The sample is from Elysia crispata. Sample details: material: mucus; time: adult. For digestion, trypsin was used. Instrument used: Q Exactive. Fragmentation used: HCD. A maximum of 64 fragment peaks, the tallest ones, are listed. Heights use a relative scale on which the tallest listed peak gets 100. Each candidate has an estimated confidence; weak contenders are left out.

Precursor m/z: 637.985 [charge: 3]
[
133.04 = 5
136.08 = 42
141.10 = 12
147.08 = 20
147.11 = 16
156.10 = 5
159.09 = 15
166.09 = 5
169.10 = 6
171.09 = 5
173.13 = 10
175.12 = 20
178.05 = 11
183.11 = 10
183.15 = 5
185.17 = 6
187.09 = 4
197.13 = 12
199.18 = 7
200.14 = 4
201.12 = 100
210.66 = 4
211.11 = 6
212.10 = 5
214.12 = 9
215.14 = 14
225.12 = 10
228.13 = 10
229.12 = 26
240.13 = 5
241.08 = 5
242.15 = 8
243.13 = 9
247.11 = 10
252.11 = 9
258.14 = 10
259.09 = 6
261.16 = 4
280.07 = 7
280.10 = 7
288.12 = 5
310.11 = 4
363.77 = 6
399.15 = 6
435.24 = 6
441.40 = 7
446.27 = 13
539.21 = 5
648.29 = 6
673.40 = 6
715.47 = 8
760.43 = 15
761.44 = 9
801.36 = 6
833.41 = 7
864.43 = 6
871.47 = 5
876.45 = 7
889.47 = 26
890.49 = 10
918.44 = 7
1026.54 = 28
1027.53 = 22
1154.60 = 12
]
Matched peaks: 175.12 [y1], 446.27 [y4], 673.40 [y6], 760.43 [y7], 889.47 [y8], 1026.54 [y9], 1154.60 [y10], 229.12 [b2], 871.47 [y8-18], 833.41 [y15-18^2+], 211.11 [b2-18], 201.12 [a2], 240.13 [internal VSA-18], 258.14 [internal VSA], 288.12 [internal ESA]
Putative peptide: DLEESALQHESQVSALR
Match confidence: high
Lower-ranked matches: -
PTMs: none | Elemental formula: C79H130N24O31 | Theoretical neutral mass: 1910.9334 Da | Share of listed intensity explained: 40% | Bond coverage: 8 of 16 | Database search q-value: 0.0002 | Protein's organism: Elysia crispata | Neutral mass: 1910.933 Da